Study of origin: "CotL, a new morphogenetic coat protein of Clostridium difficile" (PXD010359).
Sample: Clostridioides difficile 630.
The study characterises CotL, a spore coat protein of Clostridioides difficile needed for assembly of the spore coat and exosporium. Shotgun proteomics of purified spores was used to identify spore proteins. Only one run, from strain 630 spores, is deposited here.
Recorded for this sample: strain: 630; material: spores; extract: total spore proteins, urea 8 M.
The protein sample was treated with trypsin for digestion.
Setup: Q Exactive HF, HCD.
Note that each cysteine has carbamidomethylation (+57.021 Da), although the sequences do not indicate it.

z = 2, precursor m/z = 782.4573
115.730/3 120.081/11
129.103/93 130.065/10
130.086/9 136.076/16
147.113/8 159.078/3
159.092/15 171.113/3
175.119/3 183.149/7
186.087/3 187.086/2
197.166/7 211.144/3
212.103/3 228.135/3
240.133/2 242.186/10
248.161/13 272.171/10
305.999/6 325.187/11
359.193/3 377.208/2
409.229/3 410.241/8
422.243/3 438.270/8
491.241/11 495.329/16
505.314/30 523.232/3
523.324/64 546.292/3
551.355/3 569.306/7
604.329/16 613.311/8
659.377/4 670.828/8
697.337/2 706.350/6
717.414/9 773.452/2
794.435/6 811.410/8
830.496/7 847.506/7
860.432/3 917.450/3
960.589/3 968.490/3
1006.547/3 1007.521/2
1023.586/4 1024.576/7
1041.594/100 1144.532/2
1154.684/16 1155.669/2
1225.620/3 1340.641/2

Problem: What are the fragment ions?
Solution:
y1-H2O 129.10
y1-NH3 130.09
y1 147.11
GI internal 171.11
LP-CO internal 183.15
LP internal 211.14
PN internal 212.10
NL internal 228.14
IK internal 242.19
y2 248.16
LPN internal 325.19
y3-H2O 359.19
y3 377.21
b4 410.24
LPNL internal 438.27
y4 491.24
a5 495.33
b5-H2O 505.31
b5 523.32
PNLIL internal 551.36
y5 604.33
y6 717.41
precursor-H2O++ 773.45
y7 830.50
b8 847.51
b9 960.59
y9-H2O 1023.59
y9-NH3 1024.58
y9 1041.59
y10 1154.68

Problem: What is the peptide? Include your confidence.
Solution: {"[Gln->pyro-Glu]-QGIKLPNLILNETK": "very strong"}

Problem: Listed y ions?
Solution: y1, y2, y3, y4, y5, y6, y7, y9 and y10.